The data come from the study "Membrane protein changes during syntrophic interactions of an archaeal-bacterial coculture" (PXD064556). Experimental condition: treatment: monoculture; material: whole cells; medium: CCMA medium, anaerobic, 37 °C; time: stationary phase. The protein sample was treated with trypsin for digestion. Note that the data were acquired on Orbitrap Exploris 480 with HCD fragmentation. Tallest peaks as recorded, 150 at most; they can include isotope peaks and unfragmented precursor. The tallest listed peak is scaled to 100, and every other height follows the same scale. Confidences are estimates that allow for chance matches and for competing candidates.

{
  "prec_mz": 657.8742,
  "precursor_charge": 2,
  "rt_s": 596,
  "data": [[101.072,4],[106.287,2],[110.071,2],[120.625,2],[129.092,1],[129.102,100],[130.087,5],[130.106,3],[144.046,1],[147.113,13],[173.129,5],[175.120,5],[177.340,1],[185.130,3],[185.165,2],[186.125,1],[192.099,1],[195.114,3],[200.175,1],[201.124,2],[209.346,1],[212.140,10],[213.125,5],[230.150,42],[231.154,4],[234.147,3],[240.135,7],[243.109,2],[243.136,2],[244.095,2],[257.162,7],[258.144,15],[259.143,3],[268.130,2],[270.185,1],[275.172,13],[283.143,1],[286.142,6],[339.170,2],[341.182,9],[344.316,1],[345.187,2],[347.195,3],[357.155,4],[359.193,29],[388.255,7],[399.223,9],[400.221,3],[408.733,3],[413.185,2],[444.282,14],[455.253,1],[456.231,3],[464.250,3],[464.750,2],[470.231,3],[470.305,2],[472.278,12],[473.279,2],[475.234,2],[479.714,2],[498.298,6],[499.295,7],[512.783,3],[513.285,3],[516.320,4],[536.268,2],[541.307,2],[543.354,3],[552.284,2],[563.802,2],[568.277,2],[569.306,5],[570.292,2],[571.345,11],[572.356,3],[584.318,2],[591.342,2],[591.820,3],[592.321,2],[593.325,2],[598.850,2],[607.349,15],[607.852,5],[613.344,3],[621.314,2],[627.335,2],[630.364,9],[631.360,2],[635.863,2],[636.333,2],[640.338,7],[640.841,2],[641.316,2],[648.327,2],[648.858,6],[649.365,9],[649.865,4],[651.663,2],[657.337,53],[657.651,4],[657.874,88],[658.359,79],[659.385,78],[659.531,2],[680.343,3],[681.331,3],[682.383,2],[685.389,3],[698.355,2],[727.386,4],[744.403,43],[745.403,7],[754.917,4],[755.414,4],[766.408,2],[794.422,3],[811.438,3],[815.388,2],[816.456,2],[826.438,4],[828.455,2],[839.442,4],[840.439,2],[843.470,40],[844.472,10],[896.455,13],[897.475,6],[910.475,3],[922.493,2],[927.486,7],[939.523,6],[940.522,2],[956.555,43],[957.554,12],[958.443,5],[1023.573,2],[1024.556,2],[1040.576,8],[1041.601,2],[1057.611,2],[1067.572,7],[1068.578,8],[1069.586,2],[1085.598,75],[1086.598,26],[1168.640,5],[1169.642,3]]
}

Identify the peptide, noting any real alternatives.
TKELVNNQIQK, 99%

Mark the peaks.
101.07 is imm(Q); 129.10 is y1-H2O; 130.09 is y1-NH3; 130.11 is y1-H2O isotope; 147.11 is y1; 212.14 is b2-H2O; 213.13 is b2-NH3; 230.15 is b2; 231.15 is b2 isotope; 243.11 is NQ internal; 243.14 is EL internal; 257.16 is y2-H2O; 258.14 is y2-NH3; 275.17 is y2; 341.18 is b3-H2O; 357.16 is NNQ internal; 359.19 is b3; 388.26 is y3; 400.22 is b7++; 444.28 is a4; 455.25 is b4-NH3; 464.25 is b8++; 464.75 is b8++ isotope; 472.28 is b4; 473.28 is b4 isotope; 516.32 is y4; 543.35 is a5; 571.35 is b5; 607.35 is y10++; 607.85 is y10++ isotope; 630.36 is y5; 649.37 is precursor-NH3++; 649.87 is precursor-NH3++ isotope; 657.87 is precursor++; 685.39 is b6; 744.40 is y6; 745.40 is y6 isotope; 826.44 is y7-NH3; 843.47 is y7; 844.47 is y7 isotope; 927.49 is b8; 939.52 is y8-NH3; 940.52 is y8-NH3 isotope; 956.56 is y8; 957.55 is y8 isotope; 1040.58 is b9; 1068.58 is y9-NH3; 1069.59 is y9-NH3 isotope; 1085.60 is y9; 1086.60 is y9 isotope; 1168.64 is b10; 1169.64 is b10 isotope

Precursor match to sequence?
Calculated m/z 657.8724 implies an error of +2.7 ppm.